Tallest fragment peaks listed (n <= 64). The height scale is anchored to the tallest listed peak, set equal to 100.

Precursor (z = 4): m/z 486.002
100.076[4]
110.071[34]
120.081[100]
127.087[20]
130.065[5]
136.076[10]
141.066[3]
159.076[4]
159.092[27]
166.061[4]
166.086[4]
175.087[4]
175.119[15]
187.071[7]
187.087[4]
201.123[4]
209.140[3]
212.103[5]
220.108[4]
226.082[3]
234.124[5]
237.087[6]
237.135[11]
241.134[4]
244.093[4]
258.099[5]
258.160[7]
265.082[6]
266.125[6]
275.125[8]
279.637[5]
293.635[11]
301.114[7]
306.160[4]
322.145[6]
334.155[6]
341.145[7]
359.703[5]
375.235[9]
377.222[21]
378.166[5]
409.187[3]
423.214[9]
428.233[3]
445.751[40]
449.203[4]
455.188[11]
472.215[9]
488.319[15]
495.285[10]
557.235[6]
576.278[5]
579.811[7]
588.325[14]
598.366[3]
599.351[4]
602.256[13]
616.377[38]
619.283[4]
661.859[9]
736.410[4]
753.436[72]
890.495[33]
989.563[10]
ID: [+43.0058]-KGENFFWVHHQLTVR, 65%; K[+43.0058]GENFFWVHHQLTVR, 20%
The doubt is over which residue is modified.
Protein match: Tyrosinase copper-binding domain-containing protein (O3P69_015327, A0AAW0T520)
Protein positions: 233-247
Protein's organism: Scylla paramamosain
Precursor neutral mass: 1939.979 Da
Fragment assignments (best match): 110.071 immonium H; 120.081 immonium F; 159.076 int(GE-28); 159.092 immonium W; 175.119 y1; 187.071 int(GE); 201.123 int(TV); 209.140 int(VH-28); 212.103 b2-17; 226.082 int(EN-18); 237.135 int(VH); 244.093 int(EN); 266.125 int(HQ); 275.125 int(HH); 301.114 int(GEN); 306.160 int(FW-28); 334.155 int(FW); 341.145 b3-17; 375.235 y3; 377.222 y6^2; 409.187 int(NFF); 423.214 int(WVH); 445.751 y7^2; 455.188 b4-17; 472.215 b4; 488.319 y4; 495.285 y8^2; 579.811 y9-17^2; 588.325 y9^2; 598.366 y5-18; 599.351 y5-17; 602.256 b5-17; 616.377 y5; 619.283 b5; 661.859 y10^2; 736.410 y6-17; 753.436 y6; 890.495 y7; 989.563 y8

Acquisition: The sample was taken from Scylla paramamosain. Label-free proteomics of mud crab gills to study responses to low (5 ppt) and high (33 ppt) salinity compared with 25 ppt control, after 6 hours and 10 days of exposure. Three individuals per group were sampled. Proteins were cut into peptides with trypsin. Acquisition: HCD on Orbitrap Fusion Lumos.